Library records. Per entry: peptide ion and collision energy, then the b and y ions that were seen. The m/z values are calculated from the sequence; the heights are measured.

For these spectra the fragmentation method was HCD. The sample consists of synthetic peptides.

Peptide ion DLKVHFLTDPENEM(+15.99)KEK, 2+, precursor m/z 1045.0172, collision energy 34
147.113(53) y1
229.118(53) b2
276.155(105) y2
357.213(263) b3
404.250(210) y3
456.282(789) b4
551.286(184) y4
593.341(539) b5
680.328(79) y5
740.409(368) b6
794.371(145) y6
817.380(171) y13 2+
853.493(289) b7
866.914(92) y14 2+
930.962(79) y15 2+
954.541(171) b8
987.504(118) y16 2+
1020.467(999) y8
1069.568(789) b9
1236.541(197) y10
1349.625(158) y11
1496.694(171) y12
1538.749(79) b13
1633.753(131) y13

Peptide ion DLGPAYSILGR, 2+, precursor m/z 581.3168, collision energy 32
175.119(60) y1
229.118(380) b2
232.140(200) y2
286.140(100) b3
345.224(220) y3
354.706(10) y6 2+
383.193(30) b4
438.751(709) y8 2+
454.230(50) b5
458.309(210) y4
467.261(160) y9 2+
545.341(999) y5
617.293(10) b6
708.404(849) y6
779.441(480) y7
876.494(380) y8
933.515(609) y9

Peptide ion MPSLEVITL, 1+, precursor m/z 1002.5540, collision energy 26
229.101(20) b2
233.150(20) y2
316.133(30) b3
346.234(10) y3
429.217(90) b4
558.259(450) b5
657.328(999) b6
687.429(10) y6
770.412(709) b7
871.459(250) b8

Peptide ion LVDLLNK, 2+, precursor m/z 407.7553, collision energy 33
147.113(310) y1
213.160(230) b2
261.156(969) y2
328.187(310) b3
374.240(390) y3
441.271(40) b4
487.324(260) y4
602.351(999) y5
701.419(440) y6

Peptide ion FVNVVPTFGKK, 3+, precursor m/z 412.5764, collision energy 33
147.113(60) y1
240.152(10) y4 2+
247.144(310) b2
275.208(80) y2
332.229(170) y3
339.203(220) y6 2+
361.187(769) b3
388.737(30) y7 2+
460.255(190) b4
479.298(320) y4
559.324(20) b5
580.345(230) y5
677.398(999) y6
776.466(270) y7
875.535(30) y8
989.578(10) y9

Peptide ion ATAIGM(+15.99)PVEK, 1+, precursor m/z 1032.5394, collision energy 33
147.113(10) y1
173.092(10) b2
244.129(30) b3
276.155(150) y2
357.213(30) b4
375.224(40) y3
414.235(80) b5
472.277(999) y4
561.270(80) b6
619.312(60) y5
658.323(20) b7
676.333(130) y6
757.391(30) b8
789.417(30) y7
860.455(20) y8

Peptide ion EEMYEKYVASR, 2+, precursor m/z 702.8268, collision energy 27
175.119(110) y1
259.092(609) b2
262.151(100) y2
333.188(290) y3
362.211(40) y6 2+
390.133(310) b3
426.732(40) y7 2+
432.257(320) y4
508.264(280) y8 2+
553.196(80) b4
573.784(999) y9 2+
595.320(729) y5
638.306(300) y10 2+
682.239(90) b5
723.415(659) y6
810.334(20) b6
852.457(599) y7
973.397(60) b7
1015.521(440) y8
1072.466(40) b8
1143.503(10) b9
1146.561(220) y9

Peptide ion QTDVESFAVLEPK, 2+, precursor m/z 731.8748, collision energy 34
147.113(140) y1
230.114(120) b2
244.166(999) y2
345.140(100) b3
373.208(100) y3
444.209(20) b4
486.292(180) y4
585.361(100) y5
656.398(120) y6
803.466(80) y7
890.498(210) y8
1019.541(190) y9
1118.609(40) y10
1233.636(80) y11
1334.684(20) y12

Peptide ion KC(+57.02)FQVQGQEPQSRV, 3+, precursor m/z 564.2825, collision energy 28
118.086(20) y1
274.187(20) y2
282.634(50) b4 2+
289.133(30) b2
293.669(370) y5 2+
332.168(70) b5 2+
361.219(80) y3
396.197(80) b6 2+
424.708(70) b7 2+
436.201(30) b3
450.730(20) y8 2+
488.737(30) b8 2+
489.278(40) y4
514.760(30) y9 2+
553.258(90) b9 2+
586.331(999) y5
663.328(260) b5
715.373(210) y6
787.381(20) b13 2+
791.387(150) b6
843.432(60) y7
848.408(60) b7
900.453(250) y8
976.467(70) b8
1028.512(30) y9
1105.510(70) b9

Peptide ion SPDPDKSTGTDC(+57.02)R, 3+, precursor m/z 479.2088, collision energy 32
175.119(30) y1
185.092(380) b2
276.116(10) y4 2+
300.119(190) b3
320.650(20) b6 2+
335.150(589) y2
355.150(20) y6 2+
462.714(160) y8 2+
512.199(20) b5
520.227(90) y9 2+
551.224(120) y4
568.754(999) y10 2+
608.246(350) y5
626.267(290) y11 2+
640.294(20) b6
674.794(50) y12 2+
709.293(220) y6
796.325(360) y7
924.420(70) y8
1039.447(50) y9